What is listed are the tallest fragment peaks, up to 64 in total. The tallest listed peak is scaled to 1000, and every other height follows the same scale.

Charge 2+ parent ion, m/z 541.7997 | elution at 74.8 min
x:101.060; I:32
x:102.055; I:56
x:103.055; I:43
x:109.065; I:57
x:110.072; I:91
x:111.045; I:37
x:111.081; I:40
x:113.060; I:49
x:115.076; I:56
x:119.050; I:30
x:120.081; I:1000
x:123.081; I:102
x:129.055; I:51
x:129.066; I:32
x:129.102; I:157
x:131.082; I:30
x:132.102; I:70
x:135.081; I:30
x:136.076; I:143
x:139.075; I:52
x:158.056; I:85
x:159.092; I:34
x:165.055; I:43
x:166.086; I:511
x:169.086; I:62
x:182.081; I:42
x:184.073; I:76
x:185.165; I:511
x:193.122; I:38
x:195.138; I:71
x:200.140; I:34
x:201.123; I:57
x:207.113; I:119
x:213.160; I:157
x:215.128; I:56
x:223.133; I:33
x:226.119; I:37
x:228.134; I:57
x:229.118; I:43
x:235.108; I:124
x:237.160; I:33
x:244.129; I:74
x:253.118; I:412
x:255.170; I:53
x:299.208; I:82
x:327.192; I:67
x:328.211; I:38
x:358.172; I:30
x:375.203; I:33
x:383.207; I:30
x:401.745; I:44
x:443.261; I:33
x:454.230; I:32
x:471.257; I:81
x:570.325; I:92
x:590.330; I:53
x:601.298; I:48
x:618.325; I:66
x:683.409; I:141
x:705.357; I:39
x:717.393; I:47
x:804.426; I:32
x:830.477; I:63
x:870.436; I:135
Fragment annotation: {"166.086": "y(1)", "253.118": "y(2)", "870.436": "y(7)", "213.160": "b(2)", "570.325": "b(5)", "683.409": "b(6)", "830.477": "b(7)", "235.108": "y(2)-H2O", "185.165": "a(2)", "200.140": "int NI-CO", "228.134": "int NI", "244.129": "int DK", "358.172": "int DKN", "375.203": "int NIF", "471.257": "int DKNI", "120.081": "imm F"}
Ranking:
1. LVDKNIFSF - confident
Molecular formula: C52H79N11O14
Calculated monoisotopic mass: 1081.5808 Da
Error: +3.7 ppm
Intensity explained: 57%
Bond coverage: 5 of 8

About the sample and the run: Sample from Mus musculus. The peptides were measured without protease digestion. Fragmentation mode: HCD.